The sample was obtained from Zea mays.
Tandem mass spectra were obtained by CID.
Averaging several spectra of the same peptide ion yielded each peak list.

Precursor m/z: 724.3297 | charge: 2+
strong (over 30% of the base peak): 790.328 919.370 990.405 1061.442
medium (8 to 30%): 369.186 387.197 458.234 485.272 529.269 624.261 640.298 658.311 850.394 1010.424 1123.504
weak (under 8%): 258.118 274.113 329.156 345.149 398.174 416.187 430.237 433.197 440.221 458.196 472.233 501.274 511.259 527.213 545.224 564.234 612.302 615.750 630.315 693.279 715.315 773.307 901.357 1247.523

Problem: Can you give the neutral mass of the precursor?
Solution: 1446.645 Da, i.e. (m/z − 1.00728) × 2.

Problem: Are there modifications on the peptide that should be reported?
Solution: No, none.

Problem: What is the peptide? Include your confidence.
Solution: LSWAAEPEMEER 99%

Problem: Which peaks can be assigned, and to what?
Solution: 433.20 y3, 564.23 y4, 693.28 y5, 790.33 y6, 919.37 y7, 990.41 y8, 1061.44 y9, 1247.52 y10, 624.26 y10²⁺, 387.20 b3, 458.23 b4, 529.27 b5, 658.31 b6, 773.31 y6-NH3, 901.36 y7-H2O, 615.75 y10-NH3²⁺, 369.19 b3-H2O, 440.22 b4-H2O, 511.26 b5-H2O, 640.30 b6-H2O, 430.24 a4, 501.27 a5, 630.32 a6, 715.32 precursor-H2O²⁺, 258.12 int(WA), 274.11 int(SW), 329.16 int(WAA), 345.15 int(SWA), 416.19 int(SWAA), 458.20 int(WAAE)

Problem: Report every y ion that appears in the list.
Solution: y3, y4, y5, y6, y7, y8, y9 and y10.

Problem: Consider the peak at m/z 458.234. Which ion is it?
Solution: The identity of the m/z 458.234 peak is b4: the first 4 residues (LSWA), charge 1+.

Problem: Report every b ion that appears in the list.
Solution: b3, b4, b5 and b6.